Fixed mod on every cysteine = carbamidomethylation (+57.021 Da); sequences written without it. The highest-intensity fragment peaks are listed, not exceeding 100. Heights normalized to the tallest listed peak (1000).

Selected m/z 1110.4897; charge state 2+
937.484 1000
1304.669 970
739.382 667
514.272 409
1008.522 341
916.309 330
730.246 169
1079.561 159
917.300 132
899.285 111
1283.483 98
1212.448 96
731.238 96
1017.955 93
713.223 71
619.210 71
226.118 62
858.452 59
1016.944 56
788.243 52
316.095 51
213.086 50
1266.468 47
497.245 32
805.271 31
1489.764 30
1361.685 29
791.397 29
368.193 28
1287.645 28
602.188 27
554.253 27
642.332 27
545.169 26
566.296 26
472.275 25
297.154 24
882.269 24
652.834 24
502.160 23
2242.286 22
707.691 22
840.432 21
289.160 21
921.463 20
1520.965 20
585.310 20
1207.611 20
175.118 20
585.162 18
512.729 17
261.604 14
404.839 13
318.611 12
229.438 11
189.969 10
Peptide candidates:
- [Acetyl]-DPDCSNGQPQAAPTPGAPQNR (99%)
Modified residues: acetylation on the N-terminus
Molecular formula: C89H138N30O35S
Matched intensity: 82%
Protein match: Splicing factor YJU2 (YJU2, Q9BW85)
Protein positions: 272-292
Organism: Homo sapiens
Order not shown by the fragments: D1-N6, P18-Q19
Assigned peaks:
* 175.118 = y1+
* 289.160 = y2+
* 514.272 = y4+
* 585.310 = y5+
* 642.332 = y6+
* 739.382 = y7+
* 840.432 = y8+
* 937.484 = y9+
* 1008.522 = y10+
* 1079.561 = y11+
* 1207.611 = y12+
* 1304.669 = y13+
* 652.834 = y13++
* 1489.764 = y15+
* 731.238 = b6+
* 788.243 = b7+
* 916.309 = b8+
* 1212.448 = b11+
* 1283.483 = b12+
* 497.245 = y4-NH3+
* 1287.645 = y13-NH3+
* 713.223 = b6-H2O+
* 899.285 = b8-NH3+
* 1266.468 = b12-NH3+
* 213.086 = internal-PD
* 226.118 = internal-QP
* 297.154 = internal-PQA
* 368.193 = internal-PQAA
* 566.296 = internal-PQAAPT

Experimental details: Sample species: Homo sapiens. The data were collected using HCD fragmentation.